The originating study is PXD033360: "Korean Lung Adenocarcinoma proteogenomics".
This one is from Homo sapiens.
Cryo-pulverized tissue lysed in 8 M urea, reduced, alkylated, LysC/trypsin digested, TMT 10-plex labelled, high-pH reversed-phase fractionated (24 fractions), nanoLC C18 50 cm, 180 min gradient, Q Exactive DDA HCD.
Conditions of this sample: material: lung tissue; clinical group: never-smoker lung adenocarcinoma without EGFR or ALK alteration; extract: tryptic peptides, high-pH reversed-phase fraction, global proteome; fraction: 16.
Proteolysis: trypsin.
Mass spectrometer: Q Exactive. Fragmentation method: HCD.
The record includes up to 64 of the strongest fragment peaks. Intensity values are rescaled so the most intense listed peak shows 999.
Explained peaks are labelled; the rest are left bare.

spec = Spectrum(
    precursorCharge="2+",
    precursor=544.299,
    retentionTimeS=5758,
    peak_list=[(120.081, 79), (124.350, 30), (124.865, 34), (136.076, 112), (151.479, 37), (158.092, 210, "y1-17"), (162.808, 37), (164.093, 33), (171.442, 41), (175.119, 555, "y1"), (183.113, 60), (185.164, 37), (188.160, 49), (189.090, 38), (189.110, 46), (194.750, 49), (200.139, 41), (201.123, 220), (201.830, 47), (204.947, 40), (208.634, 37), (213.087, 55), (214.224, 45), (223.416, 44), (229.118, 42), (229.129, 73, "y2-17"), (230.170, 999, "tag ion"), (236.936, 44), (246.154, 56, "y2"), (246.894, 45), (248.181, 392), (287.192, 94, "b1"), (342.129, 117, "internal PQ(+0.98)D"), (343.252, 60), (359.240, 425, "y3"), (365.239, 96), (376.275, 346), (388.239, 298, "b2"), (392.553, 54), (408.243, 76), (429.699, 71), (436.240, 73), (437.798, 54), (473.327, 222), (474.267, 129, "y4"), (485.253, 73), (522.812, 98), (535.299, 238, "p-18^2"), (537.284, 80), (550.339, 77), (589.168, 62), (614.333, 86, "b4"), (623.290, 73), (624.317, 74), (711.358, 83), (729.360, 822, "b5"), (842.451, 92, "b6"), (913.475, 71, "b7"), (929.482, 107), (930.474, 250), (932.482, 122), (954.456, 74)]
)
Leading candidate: (+229.16)-GTPQ(+0.98)DLAR (almost certain)
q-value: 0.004
Protein match: Talin-1 (TLN1, Q9Y490)
Organism: Homo sapiens